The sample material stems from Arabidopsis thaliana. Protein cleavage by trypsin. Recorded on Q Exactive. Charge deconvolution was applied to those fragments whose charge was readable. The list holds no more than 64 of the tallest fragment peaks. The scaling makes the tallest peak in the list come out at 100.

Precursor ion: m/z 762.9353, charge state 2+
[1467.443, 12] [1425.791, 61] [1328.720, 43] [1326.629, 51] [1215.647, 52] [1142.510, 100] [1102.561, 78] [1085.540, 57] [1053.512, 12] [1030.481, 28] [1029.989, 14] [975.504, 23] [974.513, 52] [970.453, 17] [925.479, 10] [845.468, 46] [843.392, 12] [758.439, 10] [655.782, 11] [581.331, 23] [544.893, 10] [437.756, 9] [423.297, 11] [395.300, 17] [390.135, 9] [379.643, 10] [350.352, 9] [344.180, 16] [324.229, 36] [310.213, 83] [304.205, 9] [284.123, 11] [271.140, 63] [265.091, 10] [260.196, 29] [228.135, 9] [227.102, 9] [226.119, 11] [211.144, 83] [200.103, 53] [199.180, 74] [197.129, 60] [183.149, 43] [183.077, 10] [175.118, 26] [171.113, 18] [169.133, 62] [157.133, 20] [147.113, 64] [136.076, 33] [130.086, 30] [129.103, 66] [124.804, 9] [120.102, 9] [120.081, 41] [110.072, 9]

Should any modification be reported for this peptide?
No reportable modification.

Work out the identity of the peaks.
129.103 y1-H2O, 130.086 y1-NH3, 147.113 y1, 169.133 a2, 183.149 int(PL-CO), 197.129 b2, 211.144 int(PL), 260.196 y2, 310.213 b3, 324.229 int(PLI), 395.300 a4, 423.297 b4, 581.331 int(PLIQE), 758.439 y7, 845.468 y8, 974.513 y9, 1085.540 y10-NH3, 1102.561 y10, 1215.647 y11, 1328.720 y12, 1425.791 y13

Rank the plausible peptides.
VPLIQESANAELLK, confident, 99%

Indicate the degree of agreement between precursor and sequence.
Since the calculated m/z is 762.9352, the error works out to +0.1 ppm.

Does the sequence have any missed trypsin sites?
No.